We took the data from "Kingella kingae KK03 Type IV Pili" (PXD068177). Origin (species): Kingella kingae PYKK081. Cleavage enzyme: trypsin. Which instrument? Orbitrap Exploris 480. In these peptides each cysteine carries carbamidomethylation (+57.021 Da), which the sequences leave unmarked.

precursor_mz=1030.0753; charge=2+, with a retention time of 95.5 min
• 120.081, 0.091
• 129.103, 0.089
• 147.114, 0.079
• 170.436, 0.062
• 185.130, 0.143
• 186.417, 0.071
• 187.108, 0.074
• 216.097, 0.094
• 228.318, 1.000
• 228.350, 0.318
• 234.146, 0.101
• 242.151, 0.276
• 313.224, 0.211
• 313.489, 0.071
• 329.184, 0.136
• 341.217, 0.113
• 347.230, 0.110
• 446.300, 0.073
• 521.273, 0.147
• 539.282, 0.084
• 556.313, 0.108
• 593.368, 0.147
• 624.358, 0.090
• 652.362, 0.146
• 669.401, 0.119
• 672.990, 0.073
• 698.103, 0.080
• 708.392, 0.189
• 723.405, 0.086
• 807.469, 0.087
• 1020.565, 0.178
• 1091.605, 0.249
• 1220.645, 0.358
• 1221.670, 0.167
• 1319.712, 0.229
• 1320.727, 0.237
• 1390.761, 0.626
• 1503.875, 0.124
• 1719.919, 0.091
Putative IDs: {"LAGVTNLAVEANVVDFVLSK": "almost certain, 99%"}
Modified residues: none
Formula: C93H155N23O29
Share of listed intensity explained: 65%
Bonds covered: 16 of 19
From protein: Trigger factor (tig, A0AAX2J214)
Neutral mass: 2058.136 Da
Ions assigned: {"Imm-F": 120.081, "y1-H2O": 129.103, "y1": 147.114, "b2": 185.130, "int(TN)": 216.097, "y2": 234.146, "b3": 242.151, "a4": 313.224, "int(TNL)": 329.184, "b4": 341.217, "y3": 347.230, "y4": 446.300, "b6-NH3": 539.282, "b6": 556.313, "y5": 593.368, "b7-NH3": 652.362, "b7": 669.401, "y6": 708.392, "b8-NH3": 723.405, "y7": 807.469, "y9": 1020.565, "y10": 1091.605, "y11": 1220.645, "y12": 1319.712, "y12 isotope": 1320.727, "y13": 1390.761}